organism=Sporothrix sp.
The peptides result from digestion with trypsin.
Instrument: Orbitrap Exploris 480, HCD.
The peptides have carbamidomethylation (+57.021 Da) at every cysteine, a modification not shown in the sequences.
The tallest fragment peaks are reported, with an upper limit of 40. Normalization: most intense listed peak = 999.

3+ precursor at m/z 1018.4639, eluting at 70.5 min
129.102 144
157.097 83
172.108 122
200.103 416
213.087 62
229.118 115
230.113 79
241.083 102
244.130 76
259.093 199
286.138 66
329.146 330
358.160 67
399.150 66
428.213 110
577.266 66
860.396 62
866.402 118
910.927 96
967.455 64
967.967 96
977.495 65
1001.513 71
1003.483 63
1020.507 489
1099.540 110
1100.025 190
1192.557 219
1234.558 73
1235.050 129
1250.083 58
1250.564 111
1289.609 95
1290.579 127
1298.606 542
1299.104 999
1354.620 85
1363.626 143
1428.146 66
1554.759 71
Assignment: [Carbamyl]-GVEEPDGEYTLTEAAEGEDGEERRPFK
Chance of being right: 35%
Next best: none
Measured neutral mass: 3052.370 Da
Peak assignments: 1299.104 y_23^2 13C, 1298.606 y_23^2, 200.103 b_2, 329.146 b_3, 1192.557 y_21^2, 129.102 y_1-H2O, 172.108 a_2, 1099.540 y_19^2, 910.927 y_16^2, 1289.609 y_23-H2O^2, 1354.620 y_24-NH3^2, 1001.513 y_8-NH3, 358.160 internal VEE, 399.150 internal EPDG, 967.455 y_17^2, 860.396 y_15^2, 1250.083 y_22^2